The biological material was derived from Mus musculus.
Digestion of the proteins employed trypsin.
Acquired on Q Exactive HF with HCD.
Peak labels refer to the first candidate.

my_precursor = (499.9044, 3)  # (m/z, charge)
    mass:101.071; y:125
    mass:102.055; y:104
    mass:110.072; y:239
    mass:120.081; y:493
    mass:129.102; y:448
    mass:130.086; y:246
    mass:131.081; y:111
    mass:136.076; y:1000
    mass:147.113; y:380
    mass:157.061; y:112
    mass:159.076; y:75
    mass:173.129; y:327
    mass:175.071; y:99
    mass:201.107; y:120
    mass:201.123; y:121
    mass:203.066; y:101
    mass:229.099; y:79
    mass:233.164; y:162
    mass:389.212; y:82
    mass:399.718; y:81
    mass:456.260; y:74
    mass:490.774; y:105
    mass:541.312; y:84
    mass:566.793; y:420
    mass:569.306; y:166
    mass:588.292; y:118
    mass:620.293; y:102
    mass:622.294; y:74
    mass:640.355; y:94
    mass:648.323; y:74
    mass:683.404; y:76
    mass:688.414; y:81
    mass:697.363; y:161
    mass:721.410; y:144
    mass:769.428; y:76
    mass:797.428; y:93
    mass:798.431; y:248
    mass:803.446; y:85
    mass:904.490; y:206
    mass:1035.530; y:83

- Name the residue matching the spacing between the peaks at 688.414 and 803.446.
  A difference of 115.032 is observed; it matches aspartate (D), residue mass 115.027.

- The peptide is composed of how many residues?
  The peptide has 13 residues.

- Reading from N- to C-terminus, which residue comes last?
  Lysine, written K.

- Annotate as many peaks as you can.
  imm Y at 136.076, y1-H2O at 129.102, y10^2+ at 566.793, y1 at 147.113, y1-NH3 at 130.086, y8 at 904.490, imm Q at 101.071, b2 at 203.066, a2 at 175.071, y7 at 803.446, y9 at 1035.530, y6 at 688.414, y11^2+ at 648.323

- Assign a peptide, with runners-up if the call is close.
  * SDYPMTDGQLRSK, probability 0.99

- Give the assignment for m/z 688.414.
  The peak at m/z 688.414 is assigned to y6, which represents the last 6 residues (GQLRSK), charge 1+.